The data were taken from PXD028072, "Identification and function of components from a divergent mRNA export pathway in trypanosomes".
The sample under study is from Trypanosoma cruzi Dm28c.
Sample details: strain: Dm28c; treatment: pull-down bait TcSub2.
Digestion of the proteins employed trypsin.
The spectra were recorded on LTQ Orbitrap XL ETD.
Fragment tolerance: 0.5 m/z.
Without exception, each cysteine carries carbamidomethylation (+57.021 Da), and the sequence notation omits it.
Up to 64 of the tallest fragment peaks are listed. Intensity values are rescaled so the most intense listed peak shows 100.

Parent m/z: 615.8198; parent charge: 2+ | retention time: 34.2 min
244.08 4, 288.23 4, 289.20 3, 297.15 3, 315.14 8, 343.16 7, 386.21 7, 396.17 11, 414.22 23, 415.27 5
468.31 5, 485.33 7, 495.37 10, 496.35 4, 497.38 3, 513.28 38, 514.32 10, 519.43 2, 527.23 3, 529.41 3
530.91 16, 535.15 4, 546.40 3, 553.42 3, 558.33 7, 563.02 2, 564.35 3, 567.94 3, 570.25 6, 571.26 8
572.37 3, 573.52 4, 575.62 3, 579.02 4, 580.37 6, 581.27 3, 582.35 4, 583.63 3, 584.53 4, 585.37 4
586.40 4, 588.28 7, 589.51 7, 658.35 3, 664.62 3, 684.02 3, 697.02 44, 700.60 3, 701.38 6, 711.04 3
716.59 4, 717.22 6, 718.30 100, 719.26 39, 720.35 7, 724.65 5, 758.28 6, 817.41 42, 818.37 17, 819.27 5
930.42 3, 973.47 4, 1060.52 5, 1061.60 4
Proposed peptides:
#1 AVSGVVPETESR	99%
Monoisotopic mass: 1229.6252 Da
Explained intensity: 62%
Backbone bonds with an ion: 5 of 11
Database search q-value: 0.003
Protein match: Nascent polypeptide associated complex subunit (TCDM_05688, V5BDN6)
Precursor neutral mass: 1229.625 Da
Ion assignments: {"y_6": 718.30, "y_7": 817.41, "y_9": 973.47, "y_10": 1060.52, "y_10++": 530.91, "b_4": 315.14, "b_5": 414.22, "b_6": 513.28, "y_2-H2O": 244.08, "y_6-NH3": 701.38, "b_4-H2O": 297.15, "b_5-H2O": 396.17, "b_6-H2O": 495.37, "a_5": 386.21, "a_7": 582.35, "b_5 isotope": 415.27, "b_6-H2O isotope": 496.35, "b_6 isotope": 514.32, "y_6 isotope": 719.26, "y_7 isotope": 818.37, "y_10 isotope": 1061.60}